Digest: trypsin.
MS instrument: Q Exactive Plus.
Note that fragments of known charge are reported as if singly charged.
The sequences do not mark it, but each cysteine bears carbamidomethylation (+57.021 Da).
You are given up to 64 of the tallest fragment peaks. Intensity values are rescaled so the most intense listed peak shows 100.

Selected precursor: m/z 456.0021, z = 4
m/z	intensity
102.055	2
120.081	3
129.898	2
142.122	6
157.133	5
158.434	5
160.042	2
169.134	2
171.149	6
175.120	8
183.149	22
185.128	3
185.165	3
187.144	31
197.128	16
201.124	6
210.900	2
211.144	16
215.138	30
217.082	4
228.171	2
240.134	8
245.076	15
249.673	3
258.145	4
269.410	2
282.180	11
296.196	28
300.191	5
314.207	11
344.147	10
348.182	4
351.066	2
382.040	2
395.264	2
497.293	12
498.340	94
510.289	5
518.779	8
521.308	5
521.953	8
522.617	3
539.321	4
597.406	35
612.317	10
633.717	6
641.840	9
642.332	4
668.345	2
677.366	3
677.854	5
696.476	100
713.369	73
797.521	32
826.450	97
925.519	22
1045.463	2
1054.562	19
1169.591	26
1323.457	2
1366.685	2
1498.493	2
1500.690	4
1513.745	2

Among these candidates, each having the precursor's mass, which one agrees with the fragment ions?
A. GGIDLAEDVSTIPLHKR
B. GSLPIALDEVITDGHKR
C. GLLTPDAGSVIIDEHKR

Answer: B
Count of matched b and y ions: 1 for A, 13 for B and 1 for C.

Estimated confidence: 0.99
Matched peaks:
- 102.06: E immonium
- 175.12: y1+
- 240.13: b3-H2O+
- 258.15: b3+
- 282.18: internal PIA
- 296.20: internal VIT-H2O
- 314.21: internal VIT
- 344.15: internal DEV
- 348.18: y6-H2O++
- 395.26: internal LPIA
- 497.29: y4+
- 510.29: internal PIALD
- 518.78: y9-H2O++
- 521.31: b6-H2O+
- 521.95: y14+++
- 539.32: b6+
- 612.32: y5+
- 641.84: y11++
- 677.37: y12++
- 713.37: y6+
- 826.45: y7+
- 925.52: y8+
- 1054.56: y9+
- 1169.59: y10+